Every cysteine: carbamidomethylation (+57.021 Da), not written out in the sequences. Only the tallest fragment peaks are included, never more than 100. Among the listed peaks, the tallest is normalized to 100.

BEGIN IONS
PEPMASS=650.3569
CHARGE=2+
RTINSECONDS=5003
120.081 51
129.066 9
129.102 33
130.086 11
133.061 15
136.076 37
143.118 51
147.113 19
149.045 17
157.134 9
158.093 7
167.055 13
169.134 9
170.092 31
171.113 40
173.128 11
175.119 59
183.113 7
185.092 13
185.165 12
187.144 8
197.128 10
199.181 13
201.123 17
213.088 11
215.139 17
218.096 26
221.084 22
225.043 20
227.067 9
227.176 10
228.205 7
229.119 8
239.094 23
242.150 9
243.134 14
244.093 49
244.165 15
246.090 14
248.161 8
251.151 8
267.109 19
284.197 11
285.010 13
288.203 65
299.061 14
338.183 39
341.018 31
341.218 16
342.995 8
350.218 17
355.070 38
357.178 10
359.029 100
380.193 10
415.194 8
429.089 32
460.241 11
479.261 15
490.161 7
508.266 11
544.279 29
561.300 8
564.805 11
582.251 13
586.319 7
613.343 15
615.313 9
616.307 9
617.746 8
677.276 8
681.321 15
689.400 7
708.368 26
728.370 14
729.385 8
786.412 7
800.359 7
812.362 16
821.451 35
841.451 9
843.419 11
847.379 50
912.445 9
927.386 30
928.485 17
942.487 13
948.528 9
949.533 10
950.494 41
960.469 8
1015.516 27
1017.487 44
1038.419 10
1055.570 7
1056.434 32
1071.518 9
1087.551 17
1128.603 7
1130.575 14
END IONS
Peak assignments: y1 (175.119) | y2 (288.203) | y5 (561.300) | y6 (708.368) | y7 (821.451) | y8 (950.494) | y9 (1087.551) | y9^2 (544.279) | b3 (350.218) | b4 (479.261) | y1-17 (158.093) | a2 (185.165) | internal-LHE (380.193) | imm(F) (120.081)
Top hit: VLHELFGTDIR 0.99
Monoisotopic mass: 1298.6983 Da; Mass error: +0.7 ppm; Intensity explained: 21%; Bonds covered: 7 of 10; Precursor neutral mass: 1298.699 Da; Residues the ladder does not order: V1-L2, G7-D9
Likely interfering peptide: AVIGIGIEEEDR, 2+, precursor 650.84. Ions: b2 (171.113) | b3 (284.197) | b4 (341.218) | y5 (677.276) | y7 (847.379) | y8 (960.469) | y9 (1017.487) | y10 (1130.575)

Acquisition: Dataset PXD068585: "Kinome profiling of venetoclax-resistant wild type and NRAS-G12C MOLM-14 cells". The sample analysed here came from Homo sapiens. Sample conditions: strain: MOLM-14; material: cells; genotype: NRAS G12C; extract: multiplexed kinase inhibitor bead enrichment. Enzyme used for proteolysis: trypsin. Instrument = Q Exactive HF; fragmentation = HCD.